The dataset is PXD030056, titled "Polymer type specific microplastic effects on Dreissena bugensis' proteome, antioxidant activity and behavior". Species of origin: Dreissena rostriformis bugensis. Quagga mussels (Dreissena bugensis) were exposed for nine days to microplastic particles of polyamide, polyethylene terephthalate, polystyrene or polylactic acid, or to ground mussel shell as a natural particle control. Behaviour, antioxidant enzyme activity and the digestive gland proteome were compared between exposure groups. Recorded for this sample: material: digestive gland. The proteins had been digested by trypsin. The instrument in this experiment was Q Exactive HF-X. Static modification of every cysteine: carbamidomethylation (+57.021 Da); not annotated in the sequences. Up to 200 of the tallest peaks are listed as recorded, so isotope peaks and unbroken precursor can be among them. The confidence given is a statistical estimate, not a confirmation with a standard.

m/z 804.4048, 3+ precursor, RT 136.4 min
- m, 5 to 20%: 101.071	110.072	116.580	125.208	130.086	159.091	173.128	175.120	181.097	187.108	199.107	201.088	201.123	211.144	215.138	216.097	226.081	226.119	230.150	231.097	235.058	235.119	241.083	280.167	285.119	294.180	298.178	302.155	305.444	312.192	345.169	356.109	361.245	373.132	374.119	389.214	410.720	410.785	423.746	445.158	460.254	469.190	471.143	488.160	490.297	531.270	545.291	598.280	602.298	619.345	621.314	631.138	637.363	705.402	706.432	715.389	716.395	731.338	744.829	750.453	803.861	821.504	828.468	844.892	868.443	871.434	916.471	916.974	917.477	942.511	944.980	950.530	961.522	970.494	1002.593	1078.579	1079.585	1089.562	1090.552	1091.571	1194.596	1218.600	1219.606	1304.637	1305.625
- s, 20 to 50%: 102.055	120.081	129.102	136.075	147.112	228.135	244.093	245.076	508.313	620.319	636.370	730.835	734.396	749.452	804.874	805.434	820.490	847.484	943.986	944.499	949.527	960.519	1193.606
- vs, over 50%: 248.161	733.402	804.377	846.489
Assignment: HPQVSALLNEEDEEALQFLTK [confident]
PTMs: none
Elemental formula: C106H167N27O37
Calculated mass: 2410.2016 Da
Explained intensity: 60%
Cleavages seen: 16 of 20
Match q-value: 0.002
What each peak is: imm. Q (101.071) | imm. E (102.055) | imm. H (110.072) | imm. F (120.081) | y1-H2O (129.102) | y1-NH3 (130.086) | y1 (147.112) | internal-VS (187.108) | internal-EA (201.088) | internal-LT (215.138) | internal-NE-CO (216.097) | internal-NE-H2O (226.081) | internal-PQ (226.119) | internal-QV (228.135) | y2-H2O (230.150) | b2 (235.119) | internal-NE (244.093) | internal-ED (245.076) | y2 (248.161) | b3-H2O (345.169) | internal-EED-H2O (356.109) | y3 (361.245) | internal-NEE (373.132) | internal-EED (374.119) | b8^2 (423.746) | internal-DEEA (445.158) | internal-ALQF (460.254) | internal-NEED (488.160) | y4-H2O (490.297) | y4 (508.313) | b5-H2O (531.270) | b10^2 (545.291) | b6-H2O (602.298) | y5-NH3 (619.345) | b6 (620.319) | y5 (636.370) | a7 (705.402) | b7-H2O (715.389) | b7-H2O+i (716.395) | b7 (733.402) | y6 (749.452) | y6+i (750.453) | y7 (820.490) | b8-H2O (828.468) | b8 (846.489) | b9-H2O (942.511) | y8 (949.527) | y8+i (950.530) | b9 (960.519) | b9+i (961.522) | y9 (1078.579) | y9+i (1079.585) | b10 (1089.562) | y10 (1193.606) | b11 (1218.600) | b11+i (1219.606) | y11-H2O (1304.637) | y11-NH3 (1305.625)